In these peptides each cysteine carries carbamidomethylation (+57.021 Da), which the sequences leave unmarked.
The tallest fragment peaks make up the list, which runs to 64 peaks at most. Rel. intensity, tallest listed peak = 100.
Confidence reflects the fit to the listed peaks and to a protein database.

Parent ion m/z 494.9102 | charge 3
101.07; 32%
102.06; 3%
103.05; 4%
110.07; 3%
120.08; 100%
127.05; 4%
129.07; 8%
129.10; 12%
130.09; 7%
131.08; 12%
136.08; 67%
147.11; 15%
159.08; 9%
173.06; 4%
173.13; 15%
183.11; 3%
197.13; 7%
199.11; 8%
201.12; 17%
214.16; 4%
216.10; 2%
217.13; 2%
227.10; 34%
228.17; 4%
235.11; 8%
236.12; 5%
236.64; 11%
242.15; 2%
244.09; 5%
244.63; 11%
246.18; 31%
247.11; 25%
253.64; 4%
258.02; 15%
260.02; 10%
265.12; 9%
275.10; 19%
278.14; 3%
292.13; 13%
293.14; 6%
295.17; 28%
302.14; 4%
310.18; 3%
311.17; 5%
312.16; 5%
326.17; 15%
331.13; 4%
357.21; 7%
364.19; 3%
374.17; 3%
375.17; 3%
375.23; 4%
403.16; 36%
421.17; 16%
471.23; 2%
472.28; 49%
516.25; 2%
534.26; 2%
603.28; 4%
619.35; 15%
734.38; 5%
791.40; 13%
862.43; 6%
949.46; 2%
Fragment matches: Q immonium 101.07, a1 102.06, F immonium 120.08, internal AG 129.07, y1-H2O 129.10, y1-NH3 130.09, internal SA-CO 131.08, Y immonium 136.08, y1 147.11, internal SA 159.08, internal GD 173.06, internal IS-CO 173.13, internal IS-H2O 183.11, internal PE-CO 199.11, internal IS 201.12, internal QI-CO 214.16, internal SAG 216.10, internal PE 227.10, y2-H2O 228.17, y4 2+ 236.64, internal QI 242.15, internal AGD 244.09, y2 246.18, a2 265.12, b2-H2O 275.10, internal YQ 292.13, y5 2+ 310.18, internal PEV 326.17, internal SAGD 331.13, y3-H2O 357.21, internal FPE 374.17, y3 375.23, b3-H2O 403.16, b3 421.17, y4 472.28, b4-H2O 516.25, b4 534.26, b5-H2O 603.28, y5 619.35, y6 734.38, y7 791.40, y8 862.43, y9 949.46
Matches:
#1 EYQISAGDFPEVK (99%)
Modifications: none
Theoretical neutral mass: 1481.7038 Da
Bonds covered: 10 of 12
Protein's organism: Homo sapiens
Residues the ladder does not order: E1-Q3

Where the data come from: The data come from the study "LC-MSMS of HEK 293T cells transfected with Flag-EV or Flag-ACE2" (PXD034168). Taxonomy: Homo sapiens. Sample details: strain: HEK293T; material: cell lysate; genotype: Flag empty vector; treatment: bait: none (Flag empty vector control); extract: anti-FLAG M2 immunoprecipitation, whole gel lane. Peptides were generated by digestion with trypsin. Acquisition details: instrument Q Exactive HF, fragmentation HCD.